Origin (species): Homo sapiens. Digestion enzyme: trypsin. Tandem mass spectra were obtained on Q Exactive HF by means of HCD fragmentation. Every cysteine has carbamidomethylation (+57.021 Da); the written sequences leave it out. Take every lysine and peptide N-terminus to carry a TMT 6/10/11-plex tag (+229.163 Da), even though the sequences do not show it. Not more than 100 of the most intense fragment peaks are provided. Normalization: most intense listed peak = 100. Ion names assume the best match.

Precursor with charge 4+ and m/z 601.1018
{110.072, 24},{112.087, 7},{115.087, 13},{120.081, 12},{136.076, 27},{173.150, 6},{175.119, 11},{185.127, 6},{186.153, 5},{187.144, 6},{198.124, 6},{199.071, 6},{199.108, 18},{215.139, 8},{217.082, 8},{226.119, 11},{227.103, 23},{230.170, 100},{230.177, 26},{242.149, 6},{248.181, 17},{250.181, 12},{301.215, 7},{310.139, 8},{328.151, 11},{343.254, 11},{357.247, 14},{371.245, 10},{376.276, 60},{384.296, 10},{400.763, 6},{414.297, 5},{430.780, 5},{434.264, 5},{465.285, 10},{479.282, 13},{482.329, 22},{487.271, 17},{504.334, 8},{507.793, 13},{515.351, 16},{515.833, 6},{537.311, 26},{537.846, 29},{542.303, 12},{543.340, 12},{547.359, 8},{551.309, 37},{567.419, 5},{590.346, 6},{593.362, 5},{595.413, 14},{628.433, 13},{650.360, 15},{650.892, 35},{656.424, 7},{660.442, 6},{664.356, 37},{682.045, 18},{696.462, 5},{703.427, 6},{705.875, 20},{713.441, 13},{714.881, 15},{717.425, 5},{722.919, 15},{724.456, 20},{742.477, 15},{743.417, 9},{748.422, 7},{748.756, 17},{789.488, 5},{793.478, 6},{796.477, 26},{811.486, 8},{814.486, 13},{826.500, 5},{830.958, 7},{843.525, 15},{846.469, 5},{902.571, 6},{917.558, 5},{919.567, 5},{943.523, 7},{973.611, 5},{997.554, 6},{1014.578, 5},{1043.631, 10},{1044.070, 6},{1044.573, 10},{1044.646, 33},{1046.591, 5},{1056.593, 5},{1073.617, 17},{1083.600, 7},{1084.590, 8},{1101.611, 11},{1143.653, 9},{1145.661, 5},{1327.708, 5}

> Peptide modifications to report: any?
No.

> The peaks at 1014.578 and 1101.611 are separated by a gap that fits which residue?
Delta = 87.033; match: serine (S) (residue mass 87.032).

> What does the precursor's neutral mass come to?
The expression (m/z − 1.00728) × 4 evaluates to 2400.378 Da.

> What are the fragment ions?
376.276 is y(1) +K; 430.780 is y(5) 2+; 537.846 is y(7) 2+ +TL; 650.892 is y(9) 2+ +PE; 434.264 is y(9) 3+; 722.919 is y(11) 2+ +GS; 830.958 is y(13) 2+ +SE; 343.254 is b(1) +L; 250.181 is b(2) 2+ +R; 371.245 is b(4) 2+ +LE; 479.282 is b(6) 2+ +SE; 1014.578 is b(7) +G; 507.793 is b(7) 2+; 1101.611 is b(8) +S; 551.309 is b(8) 2+; 1327.708 is b(10) +PE; 664.356 is b(10) 2+; 714.881 is b(11) 2+ +T; 515.351 is y(2)-NH3; 628.433 is y(3)-NH3; 742.477 is y(4)-NH3; 843.525 is y(5)-NH3; 593.362 is y(8)-H2O 2+; 482.329 is b(2)-NH3; 595.413 is b(3)-NH3; 724.456 is b(4)-NH3; 811.486 is b(5)-NH3; 997.554 is b(7)-NH3; 1083.600 is b(8)-H2O; 1084.590 is b(8)-NH3; 542.303 is b(8)-H2O 2+; 705.875 is b(11)-H2O 2+; 1073.617 is a(8); 310.139 is PET-H2O internal; 328.151 is PET internal; 112.087 is Imm-R-NH3; 230.170 is whole tag

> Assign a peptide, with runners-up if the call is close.
LRLESEGSPETLTNLRK, 99%

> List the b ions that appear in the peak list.
b1, b2, b4, b6, b7, b8, b10 and b11.

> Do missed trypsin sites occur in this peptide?
2, namely after R2 and R16.

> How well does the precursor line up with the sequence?
Since the calculated m/z is 601.1008, the error works out to +1.6 ppm.

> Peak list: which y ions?
y1, y5, y7, y9, y11 and y13.